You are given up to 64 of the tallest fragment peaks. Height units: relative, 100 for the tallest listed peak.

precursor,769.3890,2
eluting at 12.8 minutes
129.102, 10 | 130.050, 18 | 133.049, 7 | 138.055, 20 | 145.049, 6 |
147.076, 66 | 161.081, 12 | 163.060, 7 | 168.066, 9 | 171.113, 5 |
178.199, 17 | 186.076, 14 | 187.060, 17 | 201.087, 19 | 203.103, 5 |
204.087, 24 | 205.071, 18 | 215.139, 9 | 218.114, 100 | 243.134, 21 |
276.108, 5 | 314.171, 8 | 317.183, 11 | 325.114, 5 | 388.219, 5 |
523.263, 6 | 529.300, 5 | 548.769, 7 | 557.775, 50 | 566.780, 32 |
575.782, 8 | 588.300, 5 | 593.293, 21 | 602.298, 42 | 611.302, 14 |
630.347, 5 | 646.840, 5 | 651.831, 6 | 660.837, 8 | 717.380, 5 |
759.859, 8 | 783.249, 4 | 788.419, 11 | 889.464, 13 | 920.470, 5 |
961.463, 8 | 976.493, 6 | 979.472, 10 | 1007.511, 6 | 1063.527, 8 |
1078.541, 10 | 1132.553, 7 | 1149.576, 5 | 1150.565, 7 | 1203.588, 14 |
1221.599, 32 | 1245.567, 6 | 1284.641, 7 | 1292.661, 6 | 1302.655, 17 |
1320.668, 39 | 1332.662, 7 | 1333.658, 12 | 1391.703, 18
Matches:
1. LEASKTSATSSSAVAQ: 0.99
Modified residues: none; Formula: C62H108N18O27; Monoisotopic mass: 1536.7631 Da; Error: +0.2 ppm; Explained intensity: 61%; Protein match: Uncharacterized protein ycf23 (LOC112274580, A9SGF1); Measured neutral mass: 1536.763 Da; Order not shown by the fragments: L1-E2, S4-K5
Peak identities: 130.05 y1-17, 147.08 y1, 171.11 int AV, 201.09 y2-17, 215.14 a2, 218.11 y2, 243.13 b2, 314.17 b3, 317.18 y3, 388.22 y4, 523.26 b11-18^2, 529.30 b5, 566.78 b12-18^2, 575.78 b12^2, 602.30 b13-18^2, 611.30 b13^2, 630.35 b6, 651.83 b14-18^2, 660.84 b14^2, 717.38 b7, 788.42 b8, 889.46 b9, 976.49 b10, 1063.53 b11, 1132.55 b12-18, 1150.57 b12, 1203.59 b13-18, 1221.60 b13, 1302.66 b14-18, 1320.67 b14, 1391.70 b15

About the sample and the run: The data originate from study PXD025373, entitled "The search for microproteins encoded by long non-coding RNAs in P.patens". Sample organism: Physcomitrium patens. Conditions of this sample: material: gametophore; extract: endogenous peptides. A protease was not used on the sample before the peptides were measured. Setup: Q Exactive HF, HCD.